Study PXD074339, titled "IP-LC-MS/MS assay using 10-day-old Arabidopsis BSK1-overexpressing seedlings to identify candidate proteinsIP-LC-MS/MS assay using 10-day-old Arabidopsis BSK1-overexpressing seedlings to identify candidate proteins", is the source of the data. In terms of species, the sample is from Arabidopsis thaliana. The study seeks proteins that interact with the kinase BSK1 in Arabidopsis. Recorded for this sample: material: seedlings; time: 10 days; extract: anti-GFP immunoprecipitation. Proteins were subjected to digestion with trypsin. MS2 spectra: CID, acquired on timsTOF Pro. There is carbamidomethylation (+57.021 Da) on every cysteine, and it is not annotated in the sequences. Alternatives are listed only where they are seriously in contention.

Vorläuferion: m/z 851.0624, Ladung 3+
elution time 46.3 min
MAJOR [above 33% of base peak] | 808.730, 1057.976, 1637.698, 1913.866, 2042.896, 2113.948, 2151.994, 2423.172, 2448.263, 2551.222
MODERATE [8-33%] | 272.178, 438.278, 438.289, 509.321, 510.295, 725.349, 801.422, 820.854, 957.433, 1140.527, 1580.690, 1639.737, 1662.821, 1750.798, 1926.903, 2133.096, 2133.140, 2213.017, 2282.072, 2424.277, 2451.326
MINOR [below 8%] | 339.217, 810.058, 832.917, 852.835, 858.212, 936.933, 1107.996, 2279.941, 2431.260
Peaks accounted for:
m/z 272.178: y2 +PR
m/z 1580.690: y14
m/z 1637.698: y15 +G
m/z 1750.798: y16 +L
m/z 1913.866: y17 +Y
m/z 957.433: y17 2+
m/z 2042.896: y18 +E
m/z 2113.948: y19 +A
m/z 2213.017: y20 +V
m/z 2423.172: y22 +PI
m/z 438.278: b5
m/z 509.321: b6 +A
m/z 801.422: b8 +EY
m/z 1140.527: b22 2+
m/z 2551.222: parent
m/z 510.295: int(PIVAE)
Peptide call: GAPIVAEYLGGAVNCDAHHMTDPR
Match probability: 90%
Mods: only the fixed ones
Mass error: -3.5 ppm
Share of listed intensity explained: 54%
Backbone bonds with an ion: 9 of 23
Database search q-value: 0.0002
Observed mass: 2550.165 Da
Order taken from the database: G1-A2, P3-I4, G11-D22, P23-R24